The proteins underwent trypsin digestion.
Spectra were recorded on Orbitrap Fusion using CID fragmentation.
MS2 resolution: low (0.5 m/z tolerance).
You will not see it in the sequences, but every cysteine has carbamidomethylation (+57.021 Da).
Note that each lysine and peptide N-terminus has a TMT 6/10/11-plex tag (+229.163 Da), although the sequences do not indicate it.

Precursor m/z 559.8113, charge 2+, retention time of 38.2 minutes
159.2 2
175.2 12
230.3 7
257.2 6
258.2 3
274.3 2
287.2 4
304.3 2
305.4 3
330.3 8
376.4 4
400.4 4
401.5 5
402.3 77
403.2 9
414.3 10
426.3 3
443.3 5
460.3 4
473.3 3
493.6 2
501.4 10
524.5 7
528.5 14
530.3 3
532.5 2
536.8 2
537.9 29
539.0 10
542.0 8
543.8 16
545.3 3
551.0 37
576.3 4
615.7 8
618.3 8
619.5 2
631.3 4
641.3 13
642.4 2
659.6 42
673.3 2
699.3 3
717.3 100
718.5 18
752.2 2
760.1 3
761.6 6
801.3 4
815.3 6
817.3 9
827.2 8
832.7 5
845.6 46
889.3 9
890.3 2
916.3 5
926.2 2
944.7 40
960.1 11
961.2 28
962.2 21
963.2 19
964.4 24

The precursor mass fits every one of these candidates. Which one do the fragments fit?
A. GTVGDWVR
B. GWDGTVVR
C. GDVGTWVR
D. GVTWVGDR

C, sequence GDVGTWVR. Matched b and y ions by option: 8 for A, 7 for B, 12 for C and 5 for D.

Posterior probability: 0.99
Assigned peaks: y1 = 175.2, y2 = 274.3, y3 = 460.3, y5 = 618.3, y6 = 717.3, y7 = 832.7, b1 = 287.2, b2 = 402.3, b3 = 501.4, b5 = 659.6, b6 = 845.6, b7 = 944.7, y2-NH3 = 257.2, y3-NH3 = 443.3, a3 = 473.3, precursor-H2O++ = 551.0, imm. W = 159.2, b2 isotope = 403.2, y5 isotope = 619.5, y6 isotope = 718.5